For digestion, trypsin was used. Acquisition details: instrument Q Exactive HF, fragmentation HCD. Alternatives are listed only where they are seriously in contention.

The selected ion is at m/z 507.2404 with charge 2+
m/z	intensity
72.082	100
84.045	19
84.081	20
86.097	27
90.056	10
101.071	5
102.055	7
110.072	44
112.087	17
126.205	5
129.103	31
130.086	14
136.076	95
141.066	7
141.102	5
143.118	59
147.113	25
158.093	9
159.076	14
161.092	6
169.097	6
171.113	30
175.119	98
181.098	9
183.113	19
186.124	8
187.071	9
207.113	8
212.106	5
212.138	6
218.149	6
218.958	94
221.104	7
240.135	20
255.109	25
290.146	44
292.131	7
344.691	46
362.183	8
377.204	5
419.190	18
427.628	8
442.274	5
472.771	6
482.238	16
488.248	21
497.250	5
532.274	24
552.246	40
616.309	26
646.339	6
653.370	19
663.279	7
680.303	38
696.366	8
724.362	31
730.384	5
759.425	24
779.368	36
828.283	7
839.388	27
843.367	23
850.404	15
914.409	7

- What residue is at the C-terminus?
  R = arginine.

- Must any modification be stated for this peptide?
  The answer is yes: oxidation on M6.

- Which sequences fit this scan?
  1. VAYQEM[+15.9949]TR [99%]

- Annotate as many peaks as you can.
  72.082 → immonium V
84.045 → immonium E-H2O
101.071 → immonium Q
102.055 → immonium E
112.087 → immonium R-NH3
136.076 → immonium Y
143.118 → a2
158.093 → y1-NH3
171.113 → b2
175.119 → y1
488.248 → y4-CH4SO
552.246 → y4
616.309 → y5-CH4SO
663.279 → y5-NH3
680.303 → y5
779.368 → y6-CH4SO
843.367 → y6
850.404 → y7-CH4SO
914.409 → y7

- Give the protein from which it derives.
  GH11143p (Dci, Q8MR61), residues 37 to 44.